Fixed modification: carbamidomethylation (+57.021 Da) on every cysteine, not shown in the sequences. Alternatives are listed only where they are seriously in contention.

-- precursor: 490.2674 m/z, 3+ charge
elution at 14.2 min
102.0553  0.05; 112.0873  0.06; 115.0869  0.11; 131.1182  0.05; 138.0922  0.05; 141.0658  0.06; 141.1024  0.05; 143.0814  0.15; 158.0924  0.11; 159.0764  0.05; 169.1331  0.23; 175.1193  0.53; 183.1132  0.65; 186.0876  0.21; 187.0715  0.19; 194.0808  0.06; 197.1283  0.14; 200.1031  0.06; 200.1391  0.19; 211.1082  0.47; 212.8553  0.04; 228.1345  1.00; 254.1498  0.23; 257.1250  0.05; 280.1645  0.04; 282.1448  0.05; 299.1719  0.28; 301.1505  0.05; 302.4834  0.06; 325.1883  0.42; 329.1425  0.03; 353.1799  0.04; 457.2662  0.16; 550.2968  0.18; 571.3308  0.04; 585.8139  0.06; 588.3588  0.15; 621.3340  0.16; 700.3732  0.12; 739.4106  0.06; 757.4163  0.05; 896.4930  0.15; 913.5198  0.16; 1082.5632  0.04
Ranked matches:
  LNAAGEPVEGTVRR: 90%
Mods: none
Formula: C61H105N21O21
Monoisotopic mass: 1467.7794 Da
Precursor mass error: +0.7 ppm
Matched intensity: 74%
Labelled peaks: 102.0553: E immonium | 112.0873: R-NH3 immonium | 115.0869: AA-CO internal | 141.0658: GT-H2O internal | 143.0814: AA internal | 158.0924: y(1)-NH3 | 159.0764: GT internal | 169.1331: PV-CO internal | 175.1193: y(1) | 186.0876: NA internal | 187.0715: GE internal | 197.1283: PV internal | 200.1031: AAG internal | 200.1391: a(2) | 211.1082: b(2)-NH3 | 228.1345: b(2) | 257.1250: NAA internal | 282.1448: b(3)-NH3 | 299.1719: b(3) | 353.1799: b(4)-NH3 | 457.2662: y(8) 2+ | 550.2968: y(10) 2+ | 571.3308: y(5)-NH3 | 585.8139: y(11) 2+ | 588.3588: y(5) | 621.3340: y(12) 2+ | 700.3732: y(6)-NH3 | 896.4930: y(8)-NH3 | 913.5198: y(8) | 1082.5632: y(10)-NH3

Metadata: The biological material was derived from Microbacterium sp. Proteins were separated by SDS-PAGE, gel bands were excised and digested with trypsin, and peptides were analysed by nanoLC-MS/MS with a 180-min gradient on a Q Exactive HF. Sample details: strain: HG3. The sample was digested using trypsin. Data were collected on Q Exactive HF.